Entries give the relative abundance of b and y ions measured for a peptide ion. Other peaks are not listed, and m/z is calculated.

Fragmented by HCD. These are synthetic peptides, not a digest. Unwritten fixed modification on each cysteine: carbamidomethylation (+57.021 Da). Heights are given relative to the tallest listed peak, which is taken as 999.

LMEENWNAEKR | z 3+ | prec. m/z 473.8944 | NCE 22
	(152.111,10) "y2++"
	(175.119,11) "y1+"
	(245.132,102) "b2+"
	(252.150,2) "y4++"
	(303.214,19) "y2+"
	(309.172,5) "y5++"
	(374.174,12) "b3+"
	(402.212,7) "y6++"
	(432.257,7) "y3+"
	(459.233,47) "y7++"
	(503.217,2) "b4+"
	(503.294,15) "y4+"
	(523.754,92) "y8++"
	(588.276,999) "y9++"
	(617.337,22) "y5+"
	(653.796,542) "y10++"
	(803.416,6) "y6+"
	(917.459,7) "y7+"
	(1046.501,2) "y8+"

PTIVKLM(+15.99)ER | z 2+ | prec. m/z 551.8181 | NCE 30
	(175.119,999) "y1+"
	(199.108,591) "b2+"
	(312.192,390) "b3+"
	(411.260,161) "b4+"
	(452.768,116) "y7++"
	(503.292,396) "y8++"
	(564.281,349) "y4+"
	(692.376,801) "y5+"
	(791.444,650) "y6+"
	(904.528,213) "y7+"

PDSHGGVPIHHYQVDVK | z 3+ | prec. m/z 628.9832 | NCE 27
	(147.113,122) "y1+"
	(213.087,44) "b2+"
	(246.181,661) "y2+"
	(300.119,21) "b3+"
	(361.208,16) "y3+"
	(374.175,13) "b8++"
	(437.178,52) "b4+"
	(444.732,118) "y7++"
	(494.199,25) "b5+"
	(499.246,89) "b10++"
	(513.262,96) "y8++"
	(567.776,96) "b11++"
	(618.330,103) "y10++"
	(649.307,25) "b12++"
	(650.289,145) "b7+"
	(696.375,38) "y12++"
	(713.337,59) "b13++"
	(724.886,245) "y13++"
	(751.398,88) "y6+"
	(762.871,25) "b14++"
	(793.415,77) "y14++"
	(820.384,999) "b15++"
	(836.931,65) "y15++"
	(860.426,98) "b9+"
	(869.918,108) "b16++"
	(888.457,131) "y7+"
	(894.445,66) "y16++"
	(997.485,104) "b10+"
	(1025.516,21) "y8+"

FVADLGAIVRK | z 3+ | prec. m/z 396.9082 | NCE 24
	(147.113,10) "y1+"
	(201.645,2) "y3++"
	(247.144,107) "b2+"
	(258.187,12) "y4++"
	(293.705,12) "y5++"
	(303.214,16) "y2+"
	(318.181,5) "b3+"
	(322.216,33) "y6++"
	(378.758,215) "y7++"
	(402.282,73) "y3+"
	(433.208,14) "b4+"
	(436.272,91) "y8++"
	(471.790,999) "y9++"
	(515.366,79) "y4+"
	(521.324,230) "y10++"
	(546.292,3) "b5+"
	(586.404,48) "y5+"
	(603.314,9) "b6+"
	(643.425,149) "y6+"
	(674.351,6) "b7+"
	(756.509,29) "y7+"
	(871.536,17) "y8+"
	(942.573,4) "y9+"

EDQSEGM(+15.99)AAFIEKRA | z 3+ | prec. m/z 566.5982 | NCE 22
	(245.077,54) "b2+"
	(246.156,6) "y2+"
	(308.692,17) "y5++"
	(373.135,35) "b3+"
	(374.251,12) "y3+"
	(382.227,39) "y6++"
	(417.745,31) "y7++"
	(453.264,78) "y8++"
	(460.167,13) "b4+"
	(503.294,9) "y4+"
	(526.781,50) "y9++"
	(555.292,999) "y10++"
	(589.210,11) "b5+"
	(616.378,16) "y5+"
	(619.814,378) "y11++"
	(663.330,863) "y12++"
	(727.359,168) "y13++"
	(763.446,22) "y6+"
	(784.872,38) "y14++"

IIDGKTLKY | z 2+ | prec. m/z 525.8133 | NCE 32
	(182.081,345) "y1+"
	(227.175,193) "b2+"
	(310.176,104) "y2+"
	(342.202,25) "b3+"
	(355.216,15) "y6++"
	(412.729,94) "y7++"
	(423.260,42) "y3+"
	(469.271,163) "y8++"
	(524.308,61) "y4+"
	(527.319,18) "b5+"
	(628.366,97) "b6+"
	(652.403,21) "y5+"
	(709.424,150) "y6+"
	(741.451,32) "b7+"
	(824.451,999) "y7+"
	(937.535,264) "y8+"

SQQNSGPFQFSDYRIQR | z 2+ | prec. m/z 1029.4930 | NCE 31
	(175.119,463) "y1+"
	(216.098,232) "b2+"
	(303.178,128) "y2+"
	(344.156,125) "b3+"
	(416.262,146) "y3+"
	(458.199,74) "b4+"
	(545.231,62) "b5+"
	(572.363,37) "y4+"
	(602.253,36) "b6+"
	(728.870,118) "y11++"
	(735.426,999) "y5+"
	(757.381,189) "y12++"
	(800.897,143) "y13++"
	(846.374,40) "b8+"
	(850.453,44) "y6+"
	(857.918,46) "y14++"
	(921.948,80) "y15++"
	(937.485,33) "y7+"
	(974.433,20) "b9+"
	(985.977,25) "y16++"
	(1084.553,39) "y8+"
	(1121.501,36) "b10+"
	(1208.533,16) "b11+"
	(1212.612,23) "y9+"
	(1323.560,96) "b12+"
	(1456.733,15) "y11+"
	(1513.755,34) "y12+"
	(1642.724,35) "b14+"
	(1714.830,17) "y14+"
	(1883.867,64) "b16+"

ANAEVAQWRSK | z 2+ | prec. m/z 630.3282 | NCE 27
	(147.113,33) "y1+"
	(186.087,365) "b2+"
	(234.145,94) "y2+"
	(257.124,284) "b3+"
	(386.167,362) "b4+"
	(388.214,7) "y6++"
	(390.246,149) "y3+"
	(437.748,72) "y7++"
	(485.235,163) "b5+"
	(502.270,142) "y8++"
	(513.759,8) "b9++"
	(537.788,569) "y9++"
	(556.273,73) "b6+"
	(557.275,23) "b10++"
	(576.325,320) "y4+"
	(594.810,255) "y10++"
	(684.331,45) "b7+"
	(704.384,366) "y5+"
	(775.421,999) "y6+"
	(870.410,21) "b8+"
	(874.489,596) "y7+"
	(1003.532,292) "y8+"
	(1026.512,87) "b9+"
	(1074.569,219) "y9+"
	(1113.544,27) "b10+"

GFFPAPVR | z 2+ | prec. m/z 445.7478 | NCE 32
	(175.119,86) "y1+"
	(205.097,133) "b2+"
	(221.642,3) "y4++"
	(270.169,270) "y5++"
	(274.187,6) "y2+"
	(343.703,33) "y6++"
	(352.166,8) "b3+"
	(371.240,218) "y3+"
	(442.277,141) "y4+"
	(539.330,999) "y5+"
	(686.398,115) "y6+"

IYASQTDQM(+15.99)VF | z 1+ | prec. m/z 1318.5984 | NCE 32
	(265.155,459) "y2+"
	(277.155,999) "b2+"
	(348.192,886) "b3+"
	(412.190,421) "y3+"
	(435.224,350) "b4+"
	(540.249,391) "y4+"
	(563.282,475) "b5+"
	(664.330,420) "b6+"
	(779.357,445) "b7+"
	(907.416,970) "b8+"
	(1054.451,549) "b9+"

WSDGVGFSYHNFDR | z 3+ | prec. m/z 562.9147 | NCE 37
	(175.119,998) "y1+"
	(274.119,172) "b2+"
	(290.146,105) "y2+"
	(344.662,495) "y5++"
	(426.193,147) "y6++"
	(437.214,268) "y3+"
	(469.709,293) "y7++"
	(543.244,176) "y8++"
	(545.235,31) "b5+"
	(551.257,932) "y4+"
	(571.754,399) "y9++"
	(621.289,76) "y10++"
	(649.799,94) "y11++"
	(688.316,999) "y5+"
	(699.299,37) "b12++"
	(851.379,399) "y6+"
	(938.411,883) "y7+"
	(1085.480,223) "y8+"
	(1142.501,807) "y9+"

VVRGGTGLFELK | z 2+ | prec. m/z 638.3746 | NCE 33
	(147.113,415) "y1+"
	(199.144,24) "b2+"
	(260.197,424) "y2+"
	(355.245,47) "b3+"
	(370.724,47) "b8++"
	(389.239,69) "y3+"
	(444.259,43) "b9++"
	(469.288,8) "b5+"
	(508.780,50) "b10++"
	(536.308,67) "y4+"
	(539.306,17) "y10++"
	(565.322,6) "b11++"
	(570.336,20) "b6+"
	(588.840,11) "y11++"
	(627.357,124) "b7+"
	(706.413,15) "y6+"
	(740.441,569) "b8+"
	(864.483,8) "y8+"
	(887.510,378) "b9+"
	(921.504,51) "y9+"
	(1016.552,999) "b10+"
	(1077.605,16) "y10+"
	(1129.636,178) "b11+"